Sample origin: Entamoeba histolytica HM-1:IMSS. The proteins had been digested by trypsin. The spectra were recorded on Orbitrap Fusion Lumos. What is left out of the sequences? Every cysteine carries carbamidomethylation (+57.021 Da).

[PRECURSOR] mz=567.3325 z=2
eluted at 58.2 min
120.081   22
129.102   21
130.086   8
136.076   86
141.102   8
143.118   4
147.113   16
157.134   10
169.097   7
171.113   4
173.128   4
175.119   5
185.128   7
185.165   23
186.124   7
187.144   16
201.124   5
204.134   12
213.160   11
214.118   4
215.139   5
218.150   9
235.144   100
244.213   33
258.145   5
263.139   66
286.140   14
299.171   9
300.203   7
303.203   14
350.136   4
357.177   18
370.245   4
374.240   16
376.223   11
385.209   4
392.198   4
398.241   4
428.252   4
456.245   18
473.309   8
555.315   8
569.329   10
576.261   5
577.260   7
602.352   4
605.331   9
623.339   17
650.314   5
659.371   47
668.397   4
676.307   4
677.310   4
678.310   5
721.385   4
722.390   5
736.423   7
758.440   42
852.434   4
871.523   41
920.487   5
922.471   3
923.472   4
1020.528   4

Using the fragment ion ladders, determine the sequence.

For the precursor at m/z 567.3325 in charge state 2+, the neutral mass is 1132.650 Da.

y ladder, read from the C-terminal end, beginning with water plus a proton (19.018):
y1 147.113: +128.095 = K
y2 204.134: +57.021 = G
y3 303.203: +99.069 = V
y4 374.240: +71.037 = A
y5 473.309: +99.069 = V
y6 602.352: +129.043 = E
y7 659.371: +57.019 = G
y8 758.440: +99.069 = V
y9 871.523: +113.083 = L/I
The whole peptide (MH+) lies 262.13 above the last y ion, matching a gap, perhaps V + Y

Here is the b series, read from the N-terminus and starting from a proton (1.007):
b2 263.139: +262.132 = a gap, perhaps V + Y
b3 376.223: +113.084 = L/I

Partial sequence: (262.132 Da)LVGEVAVGK. Any L could be I.

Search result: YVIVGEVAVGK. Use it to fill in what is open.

262.132 = YV (calculated 262.132)
The whole peptide comes to 1132.649 Da, against 1132.650 measured.

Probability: 99%
Assigned peaks:
  147.11 y1
  204.13 y2
  303.20 y3
  374.24 y4
  473.31 y5
  602.35 y6
  659.37 y7
  758.44 y8
  871.52 y9
  263.14 b2
  376.22 b3
  129.10 y1-H2O
  130.09 y1-NH3
  186.12 y2-H2O
  235.14 a2
  143.12 VA-CO internal
  171.11 VA internal
  185.17 VI-CO internal
  213.16 VI internal
  286.14 VGE internal
  357.18 GEVA internal
  385.21 VGEV internal
  136.08 immonium Y